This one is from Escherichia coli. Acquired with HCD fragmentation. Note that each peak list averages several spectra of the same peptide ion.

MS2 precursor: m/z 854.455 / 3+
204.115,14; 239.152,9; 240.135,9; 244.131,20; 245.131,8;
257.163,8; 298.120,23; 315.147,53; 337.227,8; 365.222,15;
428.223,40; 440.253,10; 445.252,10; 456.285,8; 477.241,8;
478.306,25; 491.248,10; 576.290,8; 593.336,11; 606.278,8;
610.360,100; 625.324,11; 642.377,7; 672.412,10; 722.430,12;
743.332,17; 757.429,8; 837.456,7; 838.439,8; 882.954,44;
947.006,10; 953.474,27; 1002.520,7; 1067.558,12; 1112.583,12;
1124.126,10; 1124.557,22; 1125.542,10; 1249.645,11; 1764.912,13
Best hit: WQILQKPPVFSLGNPIHDSEQK (0.90)
Chemical formula: C118H181N31O33
Bond coverage: 9 of 21
Stretches of unproven order: W1-Q2, L4-Q5, P7-L12, G13-N14, P15-I16, S19-K22
Marked peaks:
491.248	y4
606.278	y5
743.332	y6
953.474	y8
477.241	y8++
1124.557	y10
1764.912	y16
882.954	y16++
947.006	y17++
1067.558	y19++
1124.126	y20++
315.147	b2
428.223	b3
257.163	y2-H2O
1002.520	y18-NH3++
298.120	b2-NH3
610.360	b10-H2O++